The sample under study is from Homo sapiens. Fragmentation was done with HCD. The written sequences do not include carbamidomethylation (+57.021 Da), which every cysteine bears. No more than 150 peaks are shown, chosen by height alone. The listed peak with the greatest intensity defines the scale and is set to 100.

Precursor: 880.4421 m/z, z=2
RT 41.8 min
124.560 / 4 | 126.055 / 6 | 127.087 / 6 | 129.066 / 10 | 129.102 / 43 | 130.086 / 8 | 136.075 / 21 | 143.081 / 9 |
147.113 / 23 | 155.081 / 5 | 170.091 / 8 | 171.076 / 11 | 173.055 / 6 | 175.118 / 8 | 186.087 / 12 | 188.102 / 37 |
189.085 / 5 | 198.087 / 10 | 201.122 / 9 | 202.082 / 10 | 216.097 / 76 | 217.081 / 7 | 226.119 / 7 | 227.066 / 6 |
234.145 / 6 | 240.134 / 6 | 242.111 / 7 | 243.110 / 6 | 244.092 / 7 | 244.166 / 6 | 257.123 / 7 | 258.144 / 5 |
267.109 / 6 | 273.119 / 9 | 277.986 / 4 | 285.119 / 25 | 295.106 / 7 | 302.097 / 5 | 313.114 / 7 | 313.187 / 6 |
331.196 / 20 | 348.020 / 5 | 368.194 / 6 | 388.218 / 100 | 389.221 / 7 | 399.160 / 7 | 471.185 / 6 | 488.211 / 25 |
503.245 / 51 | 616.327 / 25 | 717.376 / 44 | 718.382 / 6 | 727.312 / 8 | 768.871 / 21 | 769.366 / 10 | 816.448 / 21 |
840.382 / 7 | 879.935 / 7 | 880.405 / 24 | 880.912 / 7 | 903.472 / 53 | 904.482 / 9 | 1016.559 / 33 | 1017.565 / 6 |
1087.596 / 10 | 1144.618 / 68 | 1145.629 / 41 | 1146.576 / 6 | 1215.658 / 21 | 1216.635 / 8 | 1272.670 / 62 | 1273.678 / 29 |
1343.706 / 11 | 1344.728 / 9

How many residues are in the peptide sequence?
Residues: 19.

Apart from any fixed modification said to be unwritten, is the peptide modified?
None.

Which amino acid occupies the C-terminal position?
K = lysine.

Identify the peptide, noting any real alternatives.
NTSNAGAGALSVTIDGPSK [0.99]

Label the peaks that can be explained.
127.087 (int GP-CO); 129.066 (int AG); 129.102 (y1-H2O); 130.086 (y1-NH3); 147.113 (y1); 155.081 (int GP); 171.076 (int TS-H2O); 173.055 (int DG); 186.087 (int NA); 188.102 (a2); 189.085 (int TS); 198.087 (b2-H2O); 201.122 (int LS); 202.082 (int SN); 216.097 (b2); 234.145 (y2); 242.111 (int GPS); 243.110 (int NAG); 257.123 (int AGAG); 273.119 (int SNA); 285.119 (b3-H2O); 313.187 (y3-H2O); 331.196 (y3); 388.218 (y4); 389.221 (y4 M+1); 399.160 (b4-H2O); 471.185 (b5-NH3); 488.211 (b5); 503.245 (y5); 616.327 (y6); 717.376 (y7); 718.382 (y7 M+1); 816.448 (y8); 840.382 (b10-NH3); 903.472 (y9); 904.482 (y9 M+1); 1016.559 (y10); 1017.565 (y10 M+1); 1087.596 (y11); 1144.618 (y12); 1145.629 (y12 M+1); 1215.658 (y13); 1272.670 (y14); 1273.678 (y14 M+1); 1343.706 (y15)

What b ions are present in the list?
b2 and b5.

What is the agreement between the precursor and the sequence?
Calculated m/z 880.4447 implies an error of -2.9 ppm.

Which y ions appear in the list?
y1, y2, y3, y4, y5, y6, y7, y8, y9, y10, y11, y12, y13, y14 and y15.

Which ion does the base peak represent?
The peak at m/z 388.218 is y4: the last 4 residues (GPSK), charge 1+.